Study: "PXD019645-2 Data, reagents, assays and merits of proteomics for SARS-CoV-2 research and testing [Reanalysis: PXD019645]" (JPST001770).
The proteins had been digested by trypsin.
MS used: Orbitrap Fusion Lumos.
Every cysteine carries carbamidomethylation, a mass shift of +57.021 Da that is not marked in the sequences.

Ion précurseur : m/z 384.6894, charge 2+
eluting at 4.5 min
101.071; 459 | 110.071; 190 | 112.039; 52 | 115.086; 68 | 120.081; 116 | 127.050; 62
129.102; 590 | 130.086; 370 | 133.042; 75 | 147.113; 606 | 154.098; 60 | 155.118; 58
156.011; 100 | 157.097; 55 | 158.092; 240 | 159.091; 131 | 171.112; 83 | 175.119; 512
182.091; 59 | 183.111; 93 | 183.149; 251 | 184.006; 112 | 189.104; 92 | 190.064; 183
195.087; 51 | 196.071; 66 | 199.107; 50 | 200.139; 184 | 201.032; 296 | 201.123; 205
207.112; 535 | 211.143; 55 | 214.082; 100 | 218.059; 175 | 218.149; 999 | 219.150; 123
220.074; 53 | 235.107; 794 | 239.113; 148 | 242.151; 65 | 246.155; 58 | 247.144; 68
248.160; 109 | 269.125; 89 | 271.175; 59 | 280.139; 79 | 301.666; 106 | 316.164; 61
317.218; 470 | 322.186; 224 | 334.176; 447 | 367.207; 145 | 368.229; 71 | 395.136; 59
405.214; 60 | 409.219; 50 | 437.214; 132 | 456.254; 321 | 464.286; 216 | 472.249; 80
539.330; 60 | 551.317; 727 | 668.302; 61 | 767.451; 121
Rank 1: GCSFVAK (confidence 98%)
Elemental formula: C33H53N9O10S
Mass error: +0.8 ppm
Cleavages seen: 5 of 6
Neutral mass: 767.364 Da
Order not fixed by the main ion series: G1-C2
Matched peaks:
120.08 Imm-F
129.10 y1-H2O
130.09 y1-NH3
133.04 Imm-C(cam)
147.11 y1
190.06 a2
200.14 y2-H2O
201.12 y2-NH3
218.06 b2
218.15 y2
316.16 internal SFV-H2O
317.22 y3
334.18 internal SFV
395.14 internal CSF
405.21 internal SFVA
464.29 y4
551.32 y5